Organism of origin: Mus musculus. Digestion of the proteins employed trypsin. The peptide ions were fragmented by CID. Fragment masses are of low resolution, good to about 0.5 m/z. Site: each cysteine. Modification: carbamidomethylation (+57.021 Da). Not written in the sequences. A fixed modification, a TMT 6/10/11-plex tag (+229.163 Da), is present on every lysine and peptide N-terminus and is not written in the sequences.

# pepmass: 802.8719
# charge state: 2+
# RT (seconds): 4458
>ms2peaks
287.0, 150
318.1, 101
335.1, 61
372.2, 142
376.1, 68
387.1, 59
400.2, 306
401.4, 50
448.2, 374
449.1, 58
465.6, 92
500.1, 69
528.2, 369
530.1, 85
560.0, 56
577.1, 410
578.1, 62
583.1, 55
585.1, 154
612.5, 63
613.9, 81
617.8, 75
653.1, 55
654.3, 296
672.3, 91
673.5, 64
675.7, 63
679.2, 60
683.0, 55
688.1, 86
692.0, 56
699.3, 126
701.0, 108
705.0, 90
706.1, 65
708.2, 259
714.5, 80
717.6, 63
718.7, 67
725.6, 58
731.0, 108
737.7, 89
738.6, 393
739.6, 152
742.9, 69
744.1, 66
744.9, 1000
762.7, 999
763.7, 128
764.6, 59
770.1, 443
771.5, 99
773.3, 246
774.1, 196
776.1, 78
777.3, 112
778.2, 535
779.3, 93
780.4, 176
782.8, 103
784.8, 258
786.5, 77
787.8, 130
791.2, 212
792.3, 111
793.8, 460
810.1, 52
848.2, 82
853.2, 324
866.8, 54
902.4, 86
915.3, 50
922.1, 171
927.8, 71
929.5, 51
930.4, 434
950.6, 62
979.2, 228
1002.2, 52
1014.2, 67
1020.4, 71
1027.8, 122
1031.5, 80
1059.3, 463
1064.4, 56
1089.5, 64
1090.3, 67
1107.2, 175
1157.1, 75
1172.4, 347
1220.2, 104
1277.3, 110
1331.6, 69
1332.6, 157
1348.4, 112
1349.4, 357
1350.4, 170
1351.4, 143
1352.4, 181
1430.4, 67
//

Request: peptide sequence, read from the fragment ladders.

For precursor m/z 802.8719 and charge 2+: neutral mass 1603.729 Da.

y ladder (C-terminus first), start = water + proton (19.018):
y2 335.1: +316.1 = a gap that may be C(+57.02) + R (this step gives no order)
y3 448.2: +113.1 = L/I
y4 577.1: +128.9 = E
y6 853.2: +276.1 = a gap that may be E + F, or E + M(+15.99), or L/I + Y (this step gives no order)
y? 1020.4: +167.2 = a gap of unknown composition
From the last y ion to the intact peptide (MH+): 584.3 = a gap of unknown composition

For the b series, read from the N-terminus and start from a proton (1.007):
b1 287.0: +286.0 = G with the terminal +229.16
b2 400.2: +113.2 = L/I
b3 528.2: +128.0 = Q
b? 1430.4: +902.2 = a gap of unknown composition
Step from the last b ion to MH+ less water: 156.3 = R

Between the cleavages of b 528.2 and y 1020.4, by the precursor mass: 57.1 = G
Between the cleavages of b 1430.4 and y 335.1, by the precursor mass: 159.8 = C(+57.02)

Putting the steps together: GLQG(167.2 Da)(276.1 Da)ELCR. This is not a full sequence. Any L could be I.

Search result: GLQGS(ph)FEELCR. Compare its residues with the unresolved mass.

The gap of 167.2 is S(ph), calculated 166.998.
The gap of 276.1 is FE, calculated 276.111.
Calculated mass 1603.727 Da; observed 1603.729 Da.

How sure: 0.99
Explained peaks: 335.1 = y2 +CR, 448.2 = y3 +L, 577.1 = y4 +E, 853.2 = y6 +FE, 1020.4 = y7 +S(ph), 287.0 = b1 +G, 400.2 = b2 +L, 528.2 = b3 +Q, 1430.4 = b10, 318.1 = y2-NH3, 1002.2 = y7-H2O, 654.3 = b5-H3PO4, 930.4 = b7-H3PO4, 1332.6 = b10-H3PO4, 372.2 = a2, 1059.3 = b8-H3PO4 or y8-H2O, 793.8 = precursor-H2O 2+, 401.4 = b2 13C, 449.1 = y3 13C, 578.1 = y4 13C